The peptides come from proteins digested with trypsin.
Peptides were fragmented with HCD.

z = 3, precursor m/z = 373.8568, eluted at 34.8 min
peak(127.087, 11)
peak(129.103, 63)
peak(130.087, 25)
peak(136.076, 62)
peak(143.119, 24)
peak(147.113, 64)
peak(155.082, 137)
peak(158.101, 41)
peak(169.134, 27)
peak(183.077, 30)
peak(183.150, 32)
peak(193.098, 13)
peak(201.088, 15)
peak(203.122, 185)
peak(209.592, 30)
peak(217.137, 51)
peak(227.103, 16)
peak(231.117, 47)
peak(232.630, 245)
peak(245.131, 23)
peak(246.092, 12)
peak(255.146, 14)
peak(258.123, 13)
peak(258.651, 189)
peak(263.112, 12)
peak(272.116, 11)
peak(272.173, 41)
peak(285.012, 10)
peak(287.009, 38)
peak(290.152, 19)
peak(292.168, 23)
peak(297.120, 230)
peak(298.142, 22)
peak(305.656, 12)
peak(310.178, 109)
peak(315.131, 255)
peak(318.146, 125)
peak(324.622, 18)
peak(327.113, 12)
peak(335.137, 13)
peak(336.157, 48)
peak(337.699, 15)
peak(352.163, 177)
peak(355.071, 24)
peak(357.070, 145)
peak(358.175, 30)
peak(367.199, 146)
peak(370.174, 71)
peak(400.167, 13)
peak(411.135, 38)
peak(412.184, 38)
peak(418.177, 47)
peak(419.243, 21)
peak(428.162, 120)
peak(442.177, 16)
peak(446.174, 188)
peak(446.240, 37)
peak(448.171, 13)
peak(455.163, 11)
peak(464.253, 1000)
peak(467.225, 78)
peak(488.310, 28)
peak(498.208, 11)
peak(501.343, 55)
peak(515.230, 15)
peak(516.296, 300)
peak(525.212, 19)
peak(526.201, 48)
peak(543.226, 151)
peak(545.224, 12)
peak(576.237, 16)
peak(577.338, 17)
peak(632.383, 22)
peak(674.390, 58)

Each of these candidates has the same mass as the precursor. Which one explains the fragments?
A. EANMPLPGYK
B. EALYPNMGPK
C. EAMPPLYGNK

A, namely EANMPLPGYK.

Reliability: high, 99%
Assigned peaks: 147.11 -> y1+ +K; 310.18 -> y2+ +Y; 367.20 -> y3+ +G; 464.25 -> y4+ +P; 232.63 -> y4++; 577.34 -> y5+ +L; 674.39 -> y6+ +P; 337.70 -> y6++; 201.09 -> b2+ +EA; 315.13 -> b3+ +N; 446.17 -> b4+ +M; 543.23 -> b5+ +P; 129.10 -> y1-H2O+; 130.09 -> y1-NH3+; 292.17 -> y2-H2O+; 446.24 -> y4-H2O+; 183.08 -> b2-H2O+; 297.12 -> b3-H2O+; 428.16 -> b4-H2O+; 525.21 -> b5-H2O+; 526.20 -> b5-NH3+; 418.18 -> a4+; 515.23 -> a5+; 127.09 -> int. PG-CO; 155.08 -> int. PG; 246.09 -> int. NM; 318.15 -> int. PGY; 136.08 -> immonium Y